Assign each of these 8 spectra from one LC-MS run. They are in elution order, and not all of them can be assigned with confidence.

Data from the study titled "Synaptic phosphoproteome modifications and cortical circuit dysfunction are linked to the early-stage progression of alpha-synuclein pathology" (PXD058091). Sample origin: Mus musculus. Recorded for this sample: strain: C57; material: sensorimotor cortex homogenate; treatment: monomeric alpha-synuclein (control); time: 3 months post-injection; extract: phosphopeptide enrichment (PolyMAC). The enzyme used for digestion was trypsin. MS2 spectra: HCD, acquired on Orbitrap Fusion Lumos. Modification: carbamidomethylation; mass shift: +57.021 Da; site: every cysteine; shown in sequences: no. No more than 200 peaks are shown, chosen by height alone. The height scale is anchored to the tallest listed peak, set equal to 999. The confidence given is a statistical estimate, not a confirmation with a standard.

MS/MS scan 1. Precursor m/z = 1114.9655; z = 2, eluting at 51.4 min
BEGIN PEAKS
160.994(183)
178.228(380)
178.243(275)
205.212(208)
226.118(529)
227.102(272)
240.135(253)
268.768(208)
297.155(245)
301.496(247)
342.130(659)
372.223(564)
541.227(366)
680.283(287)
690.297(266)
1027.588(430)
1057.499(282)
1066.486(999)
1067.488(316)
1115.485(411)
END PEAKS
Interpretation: GAPAVY(+79.97)S(+79.97)EKVMHMFKGCR with an M+1 precursor, uncertain
Fragment ions: 226.118 = b3, 240.135 = int APA, 297.155 = b4, 1066.486 = y8, 1067.488 = y8 isotope

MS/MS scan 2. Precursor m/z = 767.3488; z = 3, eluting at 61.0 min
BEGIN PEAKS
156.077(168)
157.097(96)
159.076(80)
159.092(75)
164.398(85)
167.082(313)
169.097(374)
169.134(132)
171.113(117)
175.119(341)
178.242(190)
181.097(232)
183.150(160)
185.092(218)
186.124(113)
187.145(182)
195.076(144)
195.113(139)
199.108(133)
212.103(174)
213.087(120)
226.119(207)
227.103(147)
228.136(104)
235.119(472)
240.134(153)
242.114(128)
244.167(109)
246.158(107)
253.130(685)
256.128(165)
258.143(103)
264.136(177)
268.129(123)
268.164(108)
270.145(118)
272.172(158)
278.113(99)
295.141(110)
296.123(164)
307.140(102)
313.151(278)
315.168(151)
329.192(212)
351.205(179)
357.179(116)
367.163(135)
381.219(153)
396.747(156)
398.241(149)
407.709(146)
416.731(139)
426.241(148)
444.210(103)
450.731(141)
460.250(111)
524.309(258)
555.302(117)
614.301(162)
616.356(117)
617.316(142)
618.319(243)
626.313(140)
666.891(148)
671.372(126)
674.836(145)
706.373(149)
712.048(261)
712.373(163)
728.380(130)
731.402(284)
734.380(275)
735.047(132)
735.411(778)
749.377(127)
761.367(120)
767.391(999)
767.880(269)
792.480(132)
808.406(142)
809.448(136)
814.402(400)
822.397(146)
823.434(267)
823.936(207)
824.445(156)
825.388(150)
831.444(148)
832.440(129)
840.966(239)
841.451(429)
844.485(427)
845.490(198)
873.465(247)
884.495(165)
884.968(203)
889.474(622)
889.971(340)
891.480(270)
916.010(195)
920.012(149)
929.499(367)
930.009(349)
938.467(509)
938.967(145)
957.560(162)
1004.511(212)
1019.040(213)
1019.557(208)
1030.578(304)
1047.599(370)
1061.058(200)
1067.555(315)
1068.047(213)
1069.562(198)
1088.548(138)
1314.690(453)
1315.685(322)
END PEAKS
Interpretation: EPAPRTFGMS(+79.97)GHHGPSFPGPR with an M+1 precursor, outside chance; EPAPRT(+79.97)FGMSGHHGPSFPGPR with an M+1 precursor, outside chance; EPAPRTFGMSGHHGPS(+79.97)FPGPR with an M+1 precursor, outside chance
The site of the modification is ambiguous.
Fragment ions (top candidate): 175.119 = y1, 199.108 = a2, 227.103 = b2, 270.145 = a3, 272.172 = y2, 329.192 = y3, 407.709 = y8++, 426.241 = y4, 1088.548 = y10

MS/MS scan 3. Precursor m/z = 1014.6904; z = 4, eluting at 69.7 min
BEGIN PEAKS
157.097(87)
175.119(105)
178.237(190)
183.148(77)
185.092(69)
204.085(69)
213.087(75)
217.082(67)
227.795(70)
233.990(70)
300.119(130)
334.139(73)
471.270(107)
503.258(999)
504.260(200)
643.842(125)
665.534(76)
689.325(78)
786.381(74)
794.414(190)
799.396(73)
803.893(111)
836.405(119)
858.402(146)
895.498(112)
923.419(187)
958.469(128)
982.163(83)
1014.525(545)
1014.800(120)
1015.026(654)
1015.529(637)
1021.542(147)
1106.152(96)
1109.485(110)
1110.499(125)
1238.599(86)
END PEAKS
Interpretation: SPDPEMVPRGS(+79.97)PVRHS(+79.97)PPELSQEEFGESFADPGSSR with an M+1 precursor, uncertain; SPDPEMVPRGS(+79.97)PVRHSPPELS(+79.97)QEEFGESFADPGSSR with an M+1 precursor, outside chance; SPDPEMVPRGSPVRHS(+79.97)PPELS(+79.97)QEEFGESFADPGSSR with an M+1 precursor, outside chance
The site of the modification is ambiguous.
Fragment ions (top candidate): 157.097 = a2, 175.119 = y1, 185.092 = b2, 213.087 = int PD, 217.082 = int ES, 300.119 = b3, 334.139 = int EFG, 503.258 = y5, 504.260 = y5 isotope, 689.325 = y7, 923.419 = y9, 1109.485 = y11

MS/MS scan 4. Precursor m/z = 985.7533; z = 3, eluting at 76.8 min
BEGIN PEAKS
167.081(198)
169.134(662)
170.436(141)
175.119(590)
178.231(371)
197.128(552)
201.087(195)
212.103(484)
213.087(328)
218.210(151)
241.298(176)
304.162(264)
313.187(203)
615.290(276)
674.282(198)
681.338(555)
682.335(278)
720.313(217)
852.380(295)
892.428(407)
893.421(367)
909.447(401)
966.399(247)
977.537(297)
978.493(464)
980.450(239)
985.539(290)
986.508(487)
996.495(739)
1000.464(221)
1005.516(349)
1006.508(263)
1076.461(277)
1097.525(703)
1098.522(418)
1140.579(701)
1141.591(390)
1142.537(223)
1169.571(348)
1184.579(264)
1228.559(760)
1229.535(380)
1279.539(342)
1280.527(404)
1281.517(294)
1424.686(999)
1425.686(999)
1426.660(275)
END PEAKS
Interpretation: RYTPYPNLY(+79.97)PDQSPSEDWTMEER with an M+1 precursor, favoured; RYTPYPNLYPDQS(+79.97)PSEDWTMEER with an M+1 precursor, outside chance
The site of the modification is ambiguous.
Fragment ions (top candidate): 175.119 = y1, 304.162 = y2, 681.338 = b5, 682.335 = b5 isotope, 892.428 = b7, 966.399 = y7, 1005.516 = b8, 1279.539 = y10
Likely also present: AIQAGY(+79.97)SQDDECIPVMTSSNMTSTIR [z=3] - 313.187 = b3, 909.447 = y8, 1097.525 = y10, 1228.559 = y11, 1424.686 = y13

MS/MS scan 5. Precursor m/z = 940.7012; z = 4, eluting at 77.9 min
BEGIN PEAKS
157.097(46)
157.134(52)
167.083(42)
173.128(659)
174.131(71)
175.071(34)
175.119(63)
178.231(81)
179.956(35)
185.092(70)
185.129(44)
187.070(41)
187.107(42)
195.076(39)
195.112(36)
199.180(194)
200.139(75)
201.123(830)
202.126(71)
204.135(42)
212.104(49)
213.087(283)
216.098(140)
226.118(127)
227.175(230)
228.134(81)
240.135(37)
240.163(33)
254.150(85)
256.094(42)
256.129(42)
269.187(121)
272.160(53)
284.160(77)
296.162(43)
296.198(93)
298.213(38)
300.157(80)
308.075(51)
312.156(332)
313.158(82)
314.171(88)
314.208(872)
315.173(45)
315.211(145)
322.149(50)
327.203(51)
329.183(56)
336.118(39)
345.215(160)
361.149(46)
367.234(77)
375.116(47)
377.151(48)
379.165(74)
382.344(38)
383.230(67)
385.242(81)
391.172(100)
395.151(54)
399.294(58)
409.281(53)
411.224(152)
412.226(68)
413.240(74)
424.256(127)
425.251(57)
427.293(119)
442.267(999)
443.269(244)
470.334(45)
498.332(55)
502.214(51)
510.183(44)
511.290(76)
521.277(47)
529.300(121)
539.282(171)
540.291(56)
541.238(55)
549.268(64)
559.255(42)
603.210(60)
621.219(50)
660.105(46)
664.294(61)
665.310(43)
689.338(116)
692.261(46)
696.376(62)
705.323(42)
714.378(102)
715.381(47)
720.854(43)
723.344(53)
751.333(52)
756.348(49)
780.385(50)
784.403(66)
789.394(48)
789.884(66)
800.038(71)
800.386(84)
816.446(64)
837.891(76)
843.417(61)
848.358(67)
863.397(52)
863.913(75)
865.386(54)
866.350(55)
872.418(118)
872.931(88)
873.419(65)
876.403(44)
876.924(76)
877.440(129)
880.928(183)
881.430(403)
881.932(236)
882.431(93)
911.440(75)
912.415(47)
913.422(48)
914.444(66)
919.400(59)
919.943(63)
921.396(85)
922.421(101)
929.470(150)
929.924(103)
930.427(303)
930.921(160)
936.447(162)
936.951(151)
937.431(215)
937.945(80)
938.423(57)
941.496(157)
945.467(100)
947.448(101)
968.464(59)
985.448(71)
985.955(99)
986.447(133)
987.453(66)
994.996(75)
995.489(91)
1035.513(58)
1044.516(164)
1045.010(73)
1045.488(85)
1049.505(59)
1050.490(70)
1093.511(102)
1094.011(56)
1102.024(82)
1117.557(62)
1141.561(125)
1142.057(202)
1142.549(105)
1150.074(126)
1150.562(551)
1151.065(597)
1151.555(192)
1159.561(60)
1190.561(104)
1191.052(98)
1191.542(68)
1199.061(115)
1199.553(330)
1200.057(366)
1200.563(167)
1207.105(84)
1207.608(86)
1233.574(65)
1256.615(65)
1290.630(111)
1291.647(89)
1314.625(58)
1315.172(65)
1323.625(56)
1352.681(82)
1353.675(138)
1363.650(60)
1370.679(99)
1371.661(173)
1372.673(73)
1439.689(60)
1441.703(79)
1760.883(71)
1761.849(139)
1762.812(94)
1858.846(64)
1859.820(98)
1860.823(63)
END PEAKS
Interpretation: SLLLADSNGYTNLPDVVQPSHS(+79.97)PTEN(+0.98)SKGQSPPTK, probable
PTMs: phosphorylation on S22 and deamidation on N26
Mass error: +2.1 ppm
Fragment ions: 157.097 = int PS-CO, 157.134 = int LA-CO, 167.083 = int PS-H2O, 173.128 = a2, 174.131 = a2 isotope, 185.092 = int PS, 185.129 = int LA, 187.070 = int AD, 195.112 = int PP, 199.180 = int LL-CO, 200.139 = int NL-CO, 201.123 = b2, 202.126 = b2 isotope, 213.087 = int PD, 216.098 = int TN, 226.118 = int QP, 227.175 = int LL, 228.134 = int NL, 296.162 = int PPT, 296.198 = b3-H2O, 298.213 = int LLA, 300.157 = int LAD, 312.156 = int PDV, 313.158 = int PDV isotope, 314.171 = int DVV, 314.208 = b3, 315.211 = b3 isotope, 322.149 = int PSH, 327.203 = y3-H2O, 329.183 = y6++, 345.215 = y3, 361.149 = int YTN-H2O, 379.165 = int YTN, 399.294 = a4, 409.281 = b4-H2O, 411.224 = int PDVV, 412.226 = int PDVV isotope, 413.240 = int LLAD, 424.256 = y4-H2O, 427.293 = b4, 442.267 = y4, 443.269 = y4 isotope, 470.334 = a5, 498.332 = b5, 511.290 = y5-H2O, 529.300 = y5, 539.282 = int PDVVQ, 559.255 = y15+++, 696.376 = y7-H2O, 714.378 = y7, 715.381 = y7 isotope, 720.854 = y14-H3PO4++, 800.038 = y22+++, 881.430 = y17-H3PO4++, 881.932 = y17-H3PO4++ isotope, 882.431 = y17-H3PO4++ 2nd isotope, 936.447 = p-NH3++++, 985.448 = y18-H2O++, 985.955 = y18-H2O++ isotope, 994.996 = y19-H3PO4++, 1093.511 = y20++, 1094.011 = y20++ isotope, 1117.557 = b11-H2O, 1150.562 = y22-H3PO4++, 1151.065 = y22-H3PO4++ isotope, 1199.553 = y22++, 1200.057 = y22++ isotope, 1200.563 = y22++ 2nd isotope, 1207.105 = y23-H3PO4++, 1207.608 = y23-H3PO4++ isotope, 1256.615 = y12-H2O, 1353.675 = y13-H2O, 1363.650 = y25++, 1761.849 = y17-H3PO4, 1859.820 = y17, 1860.823 = y17 isotope

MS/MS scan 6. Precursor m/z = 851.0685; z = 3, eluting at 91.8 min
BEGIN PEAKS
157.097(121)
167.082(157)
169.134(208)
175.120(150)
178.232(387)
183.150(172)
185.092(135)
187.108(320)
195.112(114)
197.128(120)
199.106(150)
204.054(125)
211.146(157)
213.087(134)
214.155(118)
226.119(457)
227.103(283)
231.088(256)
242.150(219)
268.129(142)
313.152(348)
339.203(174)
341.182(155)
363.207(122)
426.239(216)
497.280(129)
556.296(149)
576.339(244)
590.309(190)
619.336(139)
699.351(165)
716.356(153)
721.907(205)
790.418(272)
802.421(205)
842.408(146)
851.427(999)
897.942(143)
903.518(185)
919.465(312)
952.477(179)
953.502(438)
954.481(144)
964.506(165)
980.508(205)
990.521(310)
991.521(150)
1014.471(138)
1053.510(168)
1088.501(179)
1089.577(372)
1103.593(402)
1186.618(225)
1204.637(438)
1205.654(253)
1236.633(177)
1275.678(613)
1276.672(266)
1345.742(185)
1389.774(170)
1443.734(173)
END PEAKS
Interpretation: QLS(+79.97)PES(+79.97)LGTLQFGELSLGKEEK with an M+1 precursor, uncertain; QLS(+79.97)PESLGT(+79.97)LQFGELSLGKEEK with an M+1 precursor, outside chance; QLSPES(+79.97)LGT(+79.97)LQFGELSLGKEEK with an M+1 precursor, outside chance
The site of the modification is ambiguous.
Fragment ions (top candidate): 214.155 = a2, 242.150 = b2, 590.309 = y5, 790.418 = y7, 903.518 = y8, 1014.471 = y18-NH3++, 1088.501 = b10-H3PO4, 1089.577 = y10, 1236.633 = y11

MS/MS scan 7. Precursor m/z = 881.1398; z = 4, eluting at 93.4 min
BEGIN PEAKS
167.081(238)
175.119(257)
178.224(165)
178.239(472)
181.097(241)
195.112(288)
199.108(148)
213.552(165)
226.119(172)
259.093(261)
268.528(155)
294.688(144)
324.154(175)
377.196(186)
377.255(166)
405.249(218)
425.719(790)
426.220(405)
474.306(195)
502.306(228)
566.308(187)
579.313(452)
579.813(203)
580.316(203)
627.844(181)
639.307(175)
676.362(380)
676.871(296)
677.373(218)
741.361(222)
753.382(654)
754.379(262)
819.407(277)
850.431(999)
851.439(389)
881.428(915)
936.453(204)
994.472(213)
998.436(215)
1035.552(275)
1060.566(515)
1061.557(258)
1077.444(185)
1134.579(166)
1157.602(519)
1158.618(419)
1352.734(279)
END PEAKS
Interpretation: GSS(+79.97)IHS(+79.97)GPEELPT(+79.97)PPEPAFPPPPLPPWASHR, outside chance; GS(+79.97)SIHS(+79.97)GPEELPT(+79.97)PPEPAFPPPPLPPWASHR, outside chance; GS(+79.97)S(+79.97)IHSGPEELPT(+79.97)PPEPAFPPPPLPPWASHR, outside chance; GS(+79.97)S(+79.97)IHS(+79.97)GPEELPTPPEPAFPPPPLPPWASHR, outside chance
The site of the modification is ambiguous.
Fragment ions (top candidate): 175.119 = y1, 195.112 = int PP, 259.093 = int EE, 324.154 = int PPE, 377.196 = y6++, 405.249 = int PPPL, 425.719 = y7++, 426.220 = y7++ isotope, 579.313 = y10++, 579.813 = y10++ isotope, 580.316 = y10++ 2nd isotope, 627.844 = y11++, 639.307 = y5-NH3, 676.362 = y12++, 753.382 = y6, 754.379 = y6 isotope, 850.431 = y7, 851.439 = y7 isotope, 1060.566 = y9, 1157.602 = y10

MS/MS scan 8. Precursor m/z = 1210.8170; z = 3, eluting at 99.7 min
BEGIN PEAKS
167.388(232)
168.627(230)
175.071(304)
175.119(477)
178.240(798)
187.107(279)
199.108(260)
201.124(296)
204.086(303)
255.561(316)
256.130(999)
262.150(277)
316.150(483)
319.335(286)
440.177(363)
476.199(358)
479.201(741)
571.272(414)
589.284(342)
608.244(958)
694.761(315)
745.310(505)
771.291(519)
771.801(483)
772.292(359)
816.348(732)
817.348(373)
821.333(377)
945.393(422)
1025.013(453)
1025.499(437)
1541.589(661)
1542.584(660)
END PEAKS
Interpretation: SSVSDLVNSLTSEM(+15.99)LMLS(+79.97)PGS(+79.97)EEDEAHEGCSR with an M+1 precursor, favoured
Fragment ions: 175.071 = b2, 175.119 = y1, 187.107 = int SV, 201.124 = int SL, 256.130 = b3-H2O, 262.150 = y2, 316.150 = int SDL, 476.199 = b5, 479.201 = y4, 571.272 = b6-H2O, 589.284 = b6, 608.244 = y5, 745.310 = y6, 771.291 = y14-H3PO4++, 816.348 = y7, 817.348 = y7 isotope, 945.393 = y8, 1541.589 = y14-H3PO4, 1542.584 = y14-H3PO4 isotope